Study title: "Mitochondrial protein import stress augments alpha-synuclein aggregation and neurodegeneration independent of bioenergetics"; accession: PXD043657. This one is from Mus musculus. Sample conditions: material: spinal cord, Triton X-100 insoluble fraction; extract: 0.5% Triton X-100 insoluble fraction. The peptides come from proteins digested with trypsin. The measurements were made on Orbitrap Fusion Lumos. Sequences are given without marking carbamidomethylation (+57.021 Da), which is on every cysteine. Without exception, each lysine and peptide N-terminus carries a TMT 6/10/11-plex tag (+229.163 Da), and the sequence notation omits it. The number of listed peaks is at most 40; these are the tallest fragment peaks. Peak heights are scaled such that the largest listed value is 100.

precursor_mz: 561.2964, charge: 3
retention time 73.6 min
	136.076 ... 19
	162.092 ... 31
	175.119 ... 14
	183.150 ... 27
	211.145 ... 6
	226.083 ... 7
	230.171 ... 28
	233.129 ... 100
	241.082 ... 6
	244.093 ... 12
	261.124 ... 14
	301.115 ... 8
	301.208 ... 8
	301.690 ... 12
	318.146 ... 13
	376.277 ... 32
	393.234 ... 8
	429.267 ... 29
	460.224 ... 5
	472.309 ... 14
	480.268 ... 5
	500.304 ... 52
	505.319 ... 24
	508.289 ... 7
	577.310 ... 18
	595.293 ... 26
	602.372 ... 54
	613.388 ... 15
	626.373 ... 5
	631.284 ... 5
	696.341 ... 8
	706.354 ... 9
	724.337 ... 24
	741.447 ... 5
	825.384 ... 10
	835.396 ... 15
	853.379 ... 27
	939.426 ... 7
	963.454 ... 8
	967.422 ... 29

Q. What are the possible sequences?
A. YSDEENLPEK
How sure: confident, 99%

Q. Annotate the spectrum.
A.
mz,ion
376.28,y1
505.32,y2
602.37,y3
301.69,y3++
393.23,b1
480.27,b2
595.29,b3
724.34,b4
853.38,b5
967.42,b6
696.34,a4
825.38,a5
939.43,a6
136.08,imm Y
230.17,whole tag

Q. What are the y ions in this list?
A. y1, y2 and y3.

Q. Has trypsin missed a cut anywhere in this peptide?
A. Zero missed sites.

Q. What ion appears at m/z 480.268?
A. m/z 480.268 corresponds to b2, i.e. the first 2 residues (YS), charge 1+.

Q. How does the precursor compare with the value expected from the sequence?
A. The calculated m/z is 561.2944, so the error is +3.6 ppm.